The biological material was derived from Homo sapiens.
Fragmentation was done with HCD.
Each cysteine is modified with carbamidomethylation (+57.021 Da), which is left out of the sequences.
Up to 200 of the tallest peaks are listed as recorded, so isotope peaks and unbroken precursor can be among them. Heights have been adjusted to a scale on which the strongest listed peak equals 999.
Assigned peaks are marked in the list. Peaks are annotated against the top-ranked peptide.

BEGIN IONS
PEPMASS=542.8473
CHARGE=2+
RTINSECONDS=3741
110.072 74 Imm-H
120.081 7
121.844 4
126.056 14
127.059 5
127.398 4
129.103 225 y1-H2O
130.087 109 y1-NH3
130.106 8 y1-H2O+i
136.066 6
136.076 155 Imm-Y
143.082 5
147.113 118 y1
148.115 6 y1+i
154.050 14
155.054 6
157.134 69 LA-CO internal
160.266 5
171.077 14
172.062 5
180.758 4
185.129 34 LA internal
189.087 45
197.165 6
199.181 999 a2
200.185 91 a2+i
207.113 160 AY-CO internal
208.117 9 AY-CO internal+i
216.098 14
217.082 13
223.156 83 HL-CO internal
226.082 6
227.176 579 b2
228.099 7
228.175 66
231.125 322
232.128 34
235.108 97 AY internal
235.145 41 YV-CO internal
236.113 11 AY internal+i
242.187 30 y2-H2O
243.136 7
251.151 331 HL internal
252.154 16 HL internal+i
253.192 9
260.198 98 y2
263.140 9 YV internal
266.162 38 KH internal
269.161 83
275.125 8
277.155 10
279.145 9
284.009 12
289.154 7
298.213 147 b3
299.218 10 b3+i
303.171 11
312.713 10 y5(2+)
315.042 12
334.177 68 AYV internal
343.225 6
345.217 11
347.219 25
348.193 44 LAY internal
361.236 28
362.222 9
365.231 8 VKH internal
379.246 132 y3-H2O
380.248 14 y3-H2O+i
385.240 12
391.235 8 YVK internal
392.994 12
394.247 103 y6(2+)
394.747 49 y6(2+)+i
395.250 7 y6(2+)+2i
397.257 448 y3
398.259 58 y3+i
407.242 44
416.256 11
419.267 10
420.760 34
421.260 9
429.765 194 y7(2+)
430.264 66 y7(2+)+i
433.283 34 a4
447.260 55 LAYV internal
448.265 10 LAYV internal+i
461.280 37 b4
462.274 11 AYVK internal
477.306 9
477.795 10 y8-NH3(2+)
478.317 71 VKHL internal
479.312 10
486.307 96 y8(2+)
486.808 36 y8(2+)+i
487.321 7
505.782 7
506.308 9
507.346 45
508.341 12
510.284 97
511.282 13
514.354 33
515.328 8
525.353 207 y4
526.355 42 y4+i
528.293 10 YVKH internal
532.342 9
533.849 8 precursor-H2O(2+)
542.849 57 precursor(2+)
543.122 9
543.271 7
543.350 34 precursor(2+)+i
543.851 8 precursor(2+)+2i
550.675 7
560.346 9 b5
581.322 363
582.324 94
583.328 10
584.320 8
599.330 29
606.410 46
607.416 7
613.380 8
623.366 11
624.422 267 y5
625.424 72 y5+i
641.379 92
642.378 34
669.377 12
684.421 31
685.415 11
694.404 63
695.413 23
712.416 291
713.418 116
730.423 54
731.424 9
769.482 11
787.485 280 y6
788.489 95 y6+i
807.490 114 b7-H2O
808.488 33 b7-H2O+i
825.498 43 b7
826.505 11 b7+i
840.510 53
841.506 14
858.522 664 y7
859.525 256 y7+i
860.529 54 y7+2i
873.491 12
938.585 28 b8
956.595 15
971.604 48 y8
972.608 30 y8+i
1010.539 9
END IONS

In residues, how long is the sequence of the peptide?
It has 9 residues.

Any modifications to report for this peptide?
No, there is none to report.

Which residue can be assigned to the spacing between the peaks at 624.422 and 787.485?
Between the peaks lies a gap of 163.063, matching tyrosine (Y), for which the residue mass is 163.063.

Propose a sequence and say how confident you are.
LLAYVKHLK, very strong